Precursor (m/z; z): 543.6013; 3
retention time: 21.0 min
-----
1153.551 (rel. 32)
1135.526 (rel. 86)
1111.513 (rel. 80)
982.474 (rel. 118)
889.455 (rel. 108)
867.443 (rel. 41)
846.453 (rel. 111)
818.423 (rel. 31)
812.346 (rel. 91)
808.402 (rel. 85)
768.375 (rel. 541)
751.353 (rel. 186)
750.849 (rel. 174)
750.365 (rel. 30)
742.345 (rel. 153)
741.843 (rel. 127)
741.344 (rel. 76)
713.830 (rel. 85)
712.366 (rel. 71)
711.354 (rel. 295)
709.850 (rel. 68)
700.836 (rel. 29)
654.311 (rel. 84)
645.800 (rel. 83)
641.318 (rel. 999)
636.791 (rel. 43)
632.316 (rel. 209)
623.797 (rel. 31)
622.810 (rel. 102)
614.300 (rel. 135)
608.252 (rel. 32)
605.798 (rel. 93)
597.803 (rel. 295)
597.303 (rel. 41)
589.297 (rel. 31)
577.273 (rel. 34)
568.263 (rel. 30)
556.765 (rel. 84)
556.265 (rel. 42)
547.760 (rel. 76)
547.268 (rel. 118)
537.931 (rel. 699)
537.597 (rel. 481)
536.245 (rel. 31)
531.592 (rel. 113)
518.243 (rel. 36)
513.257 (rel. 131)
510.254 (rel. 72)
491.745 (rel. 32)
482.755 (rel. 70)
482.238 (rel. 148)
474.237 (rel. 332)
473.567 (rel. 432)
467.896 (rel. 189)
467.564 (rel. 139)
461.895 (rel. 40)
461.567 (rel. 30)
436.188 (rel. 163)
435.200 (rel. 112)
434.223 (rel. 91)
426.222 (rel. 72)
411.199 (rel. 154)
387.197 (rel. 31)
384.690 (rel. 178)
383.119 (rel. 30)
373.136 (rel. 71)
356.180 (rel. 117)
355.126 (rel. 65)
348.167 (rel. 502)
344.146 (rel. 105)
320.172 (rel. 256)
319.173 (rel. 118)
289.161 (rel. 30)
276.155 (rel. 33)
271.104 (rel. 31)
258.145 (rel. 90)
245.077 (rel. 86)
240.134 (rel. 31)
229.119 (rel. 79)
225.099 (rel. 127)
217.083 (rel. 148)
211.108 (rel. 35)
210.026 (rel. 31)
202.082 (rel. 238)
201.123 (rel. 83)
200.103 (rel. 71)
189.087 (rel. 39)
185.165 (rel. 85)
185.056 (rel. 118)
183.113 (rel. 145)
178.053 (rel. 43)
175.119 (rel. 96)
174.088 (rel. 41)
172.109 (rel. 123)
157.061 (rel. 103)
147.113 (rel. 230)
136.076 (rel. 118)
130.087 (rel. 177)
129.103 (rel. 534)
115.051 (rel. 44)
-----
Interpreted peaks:
129.10: y1-H2O+
130.09: y1-NH3+
147.11: y1+
183.11: a2+
189.09: int ST
211.11: b2+
225.10: int HS
258.15: y2-H2O+
276.16: y2+
320.17: a3+
348.17: b3+
356.18: y5++
387.20: int TER
411.20: b7++
435.20: b4+
436.19: y3+
473.57: y11+++
474.24: y7-NH3++
482.76: y7++
518.24: b5-H2O+
536.25: b5+
537.60: prec-H2O+++
537.93: prec-NH3+++
597.30: b10++
597.80: y9++
632.32: y10-H2O++
641.32: y10++
700.84: y11-H2O++
709.85: y11++
711.35: y5+
741.84: b12++
742.35: b12++ iso1
808.40: y6+
Candidate peptides: {"[Gln->pyro-Glu]-QVHSTERPFKC[Carbamidomethyl]EK": "high, 99%"}
Elemental formula: C70H109N21O22S | Calculated mass: 1627.7777 Da | Precursor mass error: +2.7 ppm | Cleavages seen: 10 of 12 | Source protein: Myc-associated zinc finger protein (MAZ, P56270) | Protein positions: 358-370 | Taxon: Homo sapiens | Stretches of unproven order: Q1-V2, F9-K10

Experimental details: Sample: Homo sapiens. Recorded for this sample: treatment: SP1 motif DNA; method: label-free; reduction/alkylation: DTT and iodoacetamide. Digestion protease: trypsin. Ion dissociation was performed by HCD.